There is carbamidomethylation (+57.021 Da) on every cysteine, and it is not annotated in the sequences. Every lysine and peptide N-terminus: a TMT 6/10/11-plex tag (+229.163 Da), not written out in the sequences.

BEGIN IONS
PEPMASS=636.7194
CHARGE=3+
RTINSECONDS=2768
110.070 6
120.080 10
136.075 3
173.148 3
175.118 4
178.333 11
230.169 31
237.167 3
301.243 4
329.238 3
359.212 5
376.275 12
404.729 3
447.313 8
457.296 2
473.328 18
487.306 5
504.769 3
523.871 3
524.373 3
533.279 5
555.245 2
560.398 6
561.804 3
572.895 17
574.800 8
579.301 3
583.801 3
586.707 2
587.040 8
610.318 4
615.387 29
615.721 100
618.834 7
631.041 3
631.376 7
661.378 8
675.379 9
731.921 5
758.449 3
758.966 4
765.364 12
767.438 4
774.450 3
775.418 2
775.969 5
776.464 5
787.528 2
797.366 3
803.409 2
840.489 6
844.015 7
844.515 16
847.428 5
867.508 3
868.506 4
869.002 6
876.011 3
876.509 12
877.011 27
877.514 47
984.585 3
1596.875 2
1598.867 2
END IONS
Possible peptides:
1) VQM(ox)EELSKLK - 0.90
Chemical formula: C76[13C]12H153N16[15N]3O24S; Explained intensity: 16%; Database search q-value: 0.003; Neutral mass: 1907.136 Da; Order not fixed by the main ion series: M3-E5, L6-L9
Peak annotations: cleaved tag = 230.169 | parent-CH4SO^3 = 615.387 | y1 = 376.275 | a1 = 301.243 | b1 = 329.238 | y5^2 iso1 = 524.373 | parent-NH3^3 = 631.041 | y5^2 = 523.871 | b2 = 457.296
Likely co-fragmented peptide: EGYADKNLIAK, charge 3, m/z 637.05; its peaks: y2 = 447.313 | y3 = 560.398 | b3 = 579.301 | b5 = 765.364 | y5 = 787.528

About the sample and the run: Species sampled: Homo sapiens. Experimental condition: material: cultured cells. Enzyme used for proteolysis: trypsin. Precursors were fragmented using HCD; instrument: Orbitrap Fusion Lumos.